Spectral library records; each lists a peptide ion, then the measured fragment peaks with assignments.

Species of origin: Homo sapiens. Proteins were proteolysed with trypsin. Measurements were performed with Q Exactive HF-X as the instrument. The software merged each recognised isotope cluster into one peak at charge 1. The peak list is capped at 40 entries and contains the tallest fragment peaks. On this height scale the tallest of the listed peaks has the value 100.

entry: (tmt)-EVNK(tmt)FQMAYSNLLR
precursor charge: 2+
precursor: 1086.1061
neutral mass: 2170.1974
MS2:
155.126:3%
156.123:3%
158.093:3% y1-NH3
158.136:3%
175.119:24% y1
230.171:31% intact tag
288.204:3% y2
331.219:8% a1
359.214:18% b1
430.287:4% a2
458.282:6% b2
498.305:3% y4-NH3
572.326:4% b3
765.427:3% y6
836.465:4% y7
901.589:3% a4
929.584:5% b4
1076.653:3% b5
1095.564:5% y9
1204.713:13% b6
1242.632:7% y10
1335.753:9% b7
1406.790:13% b8
1541.858:3% a9
1569.854:8% b9
1639.876:3%
1656.885:8% b10
1714.936:8%
1753.918:6%
1770.928:18% b11
1813.003:8% y13
1884.013:6% b12
1943.050:4%
1997.067:5%
1997.086:3% b13
2000.069:5%
2014.083:22%
2017.092:19%
2154.186:16%
2172.215:100%
//
Certainty: 0.99

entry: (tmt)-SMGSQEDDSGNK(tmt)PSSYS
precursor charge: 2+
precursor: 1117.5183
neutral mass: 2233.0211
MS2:
173.150:7%
186.154:5%
188.160:5%
230.171:100% intact tag
289.208:10% a1
313.245:6%
317.203:29% b1
420.249:8% a2
448.244:16% b2
505.266:11% b3
540.232:7% y5
564.303:5% a4
592.298:11% b4
616.364:6% int(SGNK(tmt))
692.362:5% a5
720.358:9% b5
849.400:9% b6
897.491:10% y6
964.428:20% b7
1068.556:6% y8
1079.455:29% b8
1155.589:16% y9
1270.615:8% y10
1337.552:10% b11
1354.578:12%
1539.693:7%
1666.817:31% a12
1676.798:5% b12-H2O
1694.812:30% b12
1850.901:5% a14
1878.898:7% b14
1937.934:8% a15
1947.915:8% b15-H2O
1965.931:7% b15
2076.909:7%
2079.917:5%
2100.997:9% a16
2128.993:5% b16
2216.019:18%
2234.037:60% precursor
//
Certainty: 0.99